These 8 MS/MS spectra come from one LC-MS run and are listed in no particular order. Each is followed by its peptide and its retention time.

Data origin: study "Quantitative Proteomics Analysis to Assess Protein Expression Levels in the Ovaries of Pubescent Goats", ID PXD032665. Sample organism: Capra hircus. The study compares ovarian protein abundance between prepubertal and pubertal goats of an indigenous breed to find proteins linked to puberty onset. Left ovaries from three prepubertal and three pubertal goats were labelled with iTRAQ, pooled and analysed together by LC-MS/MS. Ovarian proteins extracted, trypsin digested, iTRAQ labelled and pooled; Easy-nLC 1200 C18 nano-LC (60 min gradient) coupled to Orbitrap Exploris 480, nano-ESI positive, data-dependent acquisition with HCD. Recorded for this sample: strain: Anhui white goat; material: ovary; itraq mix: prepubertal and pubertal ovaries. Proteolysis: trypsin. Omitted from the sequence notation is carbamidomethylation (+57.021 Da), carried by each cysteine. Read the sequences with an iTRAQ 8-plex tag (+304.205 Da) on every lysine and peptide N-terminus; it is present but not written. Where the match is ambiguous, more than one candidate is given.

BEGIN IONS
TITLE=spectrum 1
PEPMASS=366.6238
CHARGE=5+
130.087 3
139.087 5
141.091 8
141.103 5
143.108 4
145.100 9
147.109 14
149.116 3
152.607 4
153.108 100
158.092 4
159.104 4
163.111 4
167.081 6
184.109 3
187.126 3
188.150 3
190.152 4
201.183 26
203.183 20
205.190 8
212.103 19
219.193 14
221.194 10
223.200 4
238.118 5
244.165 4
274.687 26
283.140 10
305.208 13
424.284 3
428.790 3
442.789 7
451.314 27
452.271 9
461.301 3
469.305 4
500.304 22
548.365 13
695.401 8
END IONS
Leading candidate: FKDPNAPK (probable)
Annotation: [(451.314, "y1"), (548.365, "y2"), (274.687, "y2 2+"), (442.789, "b2 2+"), (500.304, "b3 2+"), (424.284, "a1"), (283.140, "internal-PNA"), (305.208, "cleaved tag")]
Recorded at 28.3 min

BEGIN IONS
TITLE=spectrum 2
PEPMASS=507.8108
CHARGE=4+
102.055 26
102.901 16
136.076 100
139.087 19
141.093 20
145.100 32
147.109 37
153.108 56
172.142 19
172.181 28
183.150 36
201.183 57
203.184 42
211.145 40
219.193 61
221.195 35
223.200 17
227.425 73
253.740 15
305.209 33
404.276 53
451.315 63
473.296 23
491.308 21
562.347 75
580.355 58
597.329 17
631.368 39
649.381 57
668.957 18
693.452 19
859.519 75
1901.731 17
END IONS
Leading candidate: VSASPLLYSLIEK (secure)
Annotation: [(451.315, "y1"), (580.355, "y2"), (693.452, "y3"), (404.276, "b1"), (491.308, "b2"), (562.347, "b3"), (649.381, "b4"), (859.519, "b6"), (473.296, "b2-H2O"), (631.368, "b4-H2O"), (102.055, "immonium E"), (136.076, "immonium Y"), (305.209, "cleaved tag")]
Recorded at 56.8 min

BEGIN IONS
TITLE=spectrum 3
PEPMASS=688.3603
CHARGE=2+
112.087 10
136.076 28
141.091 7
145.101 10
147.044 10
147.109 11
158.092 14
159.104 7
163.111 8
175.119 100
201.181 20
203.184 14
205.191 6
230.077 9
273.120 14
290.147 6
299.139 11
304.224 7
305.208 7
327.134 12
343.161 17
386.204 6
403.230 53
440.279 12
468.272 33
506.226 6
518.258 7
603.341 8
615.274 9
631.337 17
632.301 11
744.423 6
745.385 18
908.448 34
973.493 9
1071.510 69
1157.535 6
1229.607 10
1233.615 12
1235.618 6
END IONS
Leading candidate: YYLNDLDR (secure)
Annotation: [(175.119, "y1"), (290.147, "y2"), (403.230, "y3"), (518.258, "y4"), (632.301, "y5"), (745.385, "y6"), (908.448, "y7"), (468.272, "b1"), (631.337, "b2"), (744.423, "b3"), (973.493, "b5"), (158.092, "y1-NH3"), (273.120, "y2-NH3"), (386.204, "y3-NH3"), (615.274, "y5-NH3"), (440.279, "a1"), (603.341, "a2"), (230.077, "internal-ND"), (343.161, "internal-LND"), (506.226, "internal-YLND"), (112.087, "immonium R-NH3"), (136.076, "immonium Y")]
Recorded at 39.1 min

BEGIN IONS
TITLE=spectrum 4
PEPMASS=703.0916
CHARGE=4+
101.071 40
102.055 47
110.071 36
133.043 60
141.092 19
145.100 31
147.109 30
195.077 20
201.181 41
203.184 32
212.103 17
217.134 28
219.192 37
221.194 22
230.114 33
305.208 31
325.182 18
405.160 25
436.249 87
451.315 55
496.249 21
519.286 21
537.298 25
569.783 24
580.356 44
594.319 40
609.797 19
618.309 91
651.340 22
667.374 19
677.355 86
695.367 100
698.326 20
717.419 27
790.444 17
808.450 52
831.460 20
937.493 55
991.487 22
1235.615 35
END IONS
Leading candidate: MTGTLETQFTCPFCNHEK (secure)
Annotation: [(451.315, "y1"), (580.356, "y2"), (717.419, "y3"), (831.460, "y4"), (991.487, "y5"), (496.249, "y5 2+"), (569.783, "y6 2+"), (1235.615, "y7"), (618.309, "y7 2+"), (698.326, "y8 2+"), (436.249, "b1"), (537.298, "b2"), (594.319, "b3"), (695.367, "b4"), (808.450, "b5"), (937.493, "b6"), (609.797, "y7-NH3 2+"), (519.286, "b2-H2O"), (677.355, "b4-H2O"), (790.444, "b5-H2O"), (667.374, "a4"), (212.103, "internal-TQ-H2O"), (230.114, "internal-TQ"), (405.160, "internal-CPF"), (101.071, "immonium Q"), (102.055, "immonium E"), (110.071, "immonium H"), (133.043, "immonium C(cam)")]
Recorded at 45.5 min

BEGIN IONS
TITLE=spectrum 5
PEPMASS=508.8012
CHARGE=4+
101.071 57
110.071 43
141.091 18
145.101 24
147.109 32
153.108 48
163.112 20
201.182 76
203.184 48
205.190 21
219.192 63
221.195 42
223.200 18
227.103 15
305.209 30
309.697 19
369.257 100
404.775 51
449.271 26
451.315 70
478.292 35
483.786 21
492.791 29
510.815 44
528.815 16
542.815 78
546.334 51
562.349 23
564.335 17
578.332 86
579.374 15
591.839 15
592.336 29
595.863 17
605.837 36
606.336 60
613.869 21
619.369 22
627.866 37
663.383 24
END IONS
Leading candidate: KAM[Oxidation]EAVAAQGK (secure)
Annotation: [(451.315, "y1"), (369.257, "b1 2+"), (404.775, "b2 2+"), (478.292, "b3 2+"), (542.815, "b4 2+"), (578.332, "b5 2+"), (627.866, "b6 2+"), (663.383, "b7 2+"), (619.369, "y3-NH3"), (101.071, "immonium Q"), (305.209, "cleaved tag")]
Recorded at 25.1 min

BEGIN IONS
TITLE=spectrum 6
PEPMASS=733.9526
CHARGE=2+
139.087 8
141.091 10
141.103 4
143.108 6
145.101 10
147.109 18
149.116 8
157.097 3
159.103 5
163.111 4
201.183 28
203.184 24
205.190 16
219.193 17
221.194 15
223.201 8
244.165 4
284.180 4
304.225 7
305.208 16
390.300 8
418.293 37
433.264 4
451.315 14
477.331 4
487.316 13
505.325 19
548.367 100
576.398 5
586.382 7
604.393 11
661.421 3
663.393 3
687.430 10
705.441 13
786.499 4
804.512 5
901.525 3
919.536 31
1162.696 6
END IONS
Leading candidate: LSVTVDPK (secure)
Annotation: [(451.315, "y1"), (548.367, "y2"), (663.393, "y3"), (418.293, "b1"), (505.325, "b2"), (604.393, "b3"), (705.441, "b4"), (804.512, "b5"), (919.536, "b6"), (487.316, "b2-H2O"), (586.382, "b3-H2O"), (687.430, "b4-H2O"), (786.499, "b5-H2O"), (901.525, "b6-H2O"), (390.300, "a1"), (477.331, "a2"), (576.398, "a3"), (305.208, "cleaved tag")]
Recorded at 37.0 min

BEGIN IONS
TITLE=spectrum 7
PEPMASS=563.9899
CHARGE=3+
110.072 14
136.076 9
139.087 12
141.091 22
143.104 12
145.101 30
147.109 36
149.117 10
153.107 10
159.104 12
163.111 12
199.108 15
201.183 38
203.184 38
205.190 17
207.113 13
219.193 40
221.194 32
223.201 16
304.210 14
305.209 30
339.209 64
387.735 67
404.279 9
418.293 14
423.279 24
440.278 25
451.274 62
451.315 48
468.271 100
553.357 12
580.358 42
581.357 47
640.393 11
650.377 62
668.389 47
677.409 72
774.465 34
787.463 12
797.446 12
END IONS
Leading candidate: YLSFTPPEK (secure)
Annotation: [(451.315, "y1"), (580.358, "y2"), (677.409, "y3"), (339.209, "y3 2+"), (774.465, "y4"), (387.735, "y4 2+"), (468.271, "b1"), (581.357, "b2"), (668.389, "b3"), (650.377, "b3-H2O"), (797.446, "b4-H2O"), (440.278, "a1"), (553.357, "a2"), (640.393, "a3"), (199.108, "internal-TP"), (136.076, "immonium Y"), (305.209, "cleaved tag")]
Recorded at 43.7 min

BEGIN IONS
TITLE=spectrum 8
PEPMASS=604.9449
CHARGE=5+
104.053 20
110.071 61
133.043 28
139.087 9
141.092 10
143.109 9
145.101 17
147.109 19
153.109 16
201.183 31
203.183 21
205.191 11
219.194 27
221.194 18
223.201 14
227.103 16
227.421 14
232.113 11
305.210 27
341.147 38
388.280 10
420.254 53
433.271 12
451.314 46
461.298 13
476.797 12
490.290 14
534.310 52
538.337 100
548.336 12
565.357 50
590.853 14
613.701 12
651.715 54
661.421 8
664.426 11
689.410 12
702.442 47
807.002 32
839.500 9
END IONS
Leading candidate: QGIVHLDLKPENIMCVNK (secure)
Annotation: [(451.314, "y1"), (565.357, "y2"), (664.426, "y3"), (433.271, "b1"), (490.290, "b2"), (702.442, "b4"), (839.500, "b5"), (420.254, "b5 2+"), (476.797, "b6 2+"), (534.310, "b7 2+"), (590.853, "b8 2+"), (807.002, "b9 2+"), (538.337, "b9 3+"), (613.701, "b11 3+"), (651.715, "b12 3+"), (689.410, "b13 3+"), (548.336, "y2-NH3"), (227.103, "internal-PE"), (341.147, "internal-PEN"), (661.421, "internal-DLK"), (104.053, "immonium M"), (110.071, "immonium H"), (133.043, "immonium C(cam)"), (305.210, "cleaved tag")]
Recorded at 45.9 min